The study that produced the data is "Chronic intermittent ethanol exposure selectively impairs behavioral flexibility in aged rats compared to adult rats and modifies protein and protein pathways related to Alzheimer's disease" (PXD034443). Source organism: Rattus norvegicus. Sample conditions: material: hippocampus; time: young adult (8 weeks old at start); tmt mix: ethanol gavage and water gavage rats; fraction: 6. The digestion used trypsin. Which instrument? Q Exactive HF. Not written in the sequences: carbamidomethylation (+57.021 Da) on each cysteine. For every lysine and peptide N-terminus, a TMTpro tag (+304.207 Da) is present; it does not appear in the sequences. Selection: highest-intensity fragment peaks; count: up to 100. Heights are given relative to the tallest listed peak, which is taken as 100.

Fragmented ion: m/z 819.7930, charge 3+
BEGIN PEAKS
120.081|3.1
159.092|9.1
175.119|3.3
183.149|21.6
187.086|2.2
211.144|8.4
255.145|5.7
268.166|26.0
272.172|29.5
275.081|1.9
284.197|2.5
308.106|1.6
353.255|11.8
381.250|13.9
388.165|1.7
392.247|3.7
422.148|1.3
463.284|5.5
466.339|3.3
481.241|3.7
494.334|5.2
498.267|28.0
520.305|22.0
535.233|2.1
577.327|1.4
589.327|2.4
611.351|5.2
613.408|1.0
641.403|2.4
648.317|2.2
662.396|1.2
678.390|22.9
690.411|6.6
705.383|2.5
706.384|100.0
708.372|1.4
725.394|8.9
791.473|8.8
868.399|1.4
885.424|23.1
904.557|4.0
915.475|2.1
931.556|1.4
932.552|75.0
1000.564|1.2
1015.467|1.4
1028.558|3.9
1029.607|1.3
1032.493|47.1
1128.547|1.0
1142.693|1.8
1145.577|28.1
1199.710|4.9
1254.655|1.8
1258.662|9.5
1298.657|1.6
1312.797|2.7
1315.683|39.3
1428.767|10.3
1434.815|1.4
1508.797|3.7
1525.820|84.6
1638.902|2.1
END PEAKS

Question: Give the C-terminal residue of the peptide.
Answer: R, arginine.

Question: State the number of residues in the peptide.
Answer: 19 residues in total.

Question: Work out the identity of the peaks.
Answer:
175.119 y1 +R
272.172 y2 +P
498.267 y4 +PE
611.351 y5 +L
725.394 y6 +N
885.424 y7 +C
1032.493 y8 +F
1145.577 y9 +L
1258.662 y10 +L
1315.683 y11 +G
1428.767 y12 +I
1525.820 y13 +P
1638.902 y14 +I
392.247 b1 +S
463.284 b2 +A
520.305 b3 +G
706.384 b4 +W
932.552 b6 +II
1029.607 b7 +P
1142.693 b8 +I
1199.710 b9 +G
1312.797 b10 +L
255.145 y2-NH3
481.241 y4-NH3
708.372 y6-NH3
868.399 y7-NH3
1015.467 y8-NH3
1128.547 y9-NH3
1298.657 y11-NH3
1508.797 y13-NH3
678.390 a4
904.557 a6
183.149 internal-IP-CO
211.144 internal-IP
268.166 internal-PIG
275.081 internal-CN
284.197 internal-IGL
308.106 internal-FC
381.250 internal-IPIG
388.165 internal-CNL
422.148 internal-FCN
494.334 internal-PIGLL
535.233 internal-LFCN
641.403 internal-PIGLLF
120.081 F immonium
159.092 W immonium

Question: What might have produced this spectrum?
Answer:
1. SAGWIIPIGLLFCNLPEPR: 99%

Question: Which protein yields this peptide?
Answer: Serotransferrin (Tf, P12346), residues 144 to 162 (other genes whose proteins hold it: 1).

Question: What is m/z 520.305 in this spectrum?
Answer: The ion at m/z 520.305 is b3, corresponding to the first 3 residues (SAG), charge 1+.

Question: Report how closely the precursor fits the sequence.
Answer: Calc. m/z 819.7931, error -0.1 ppm.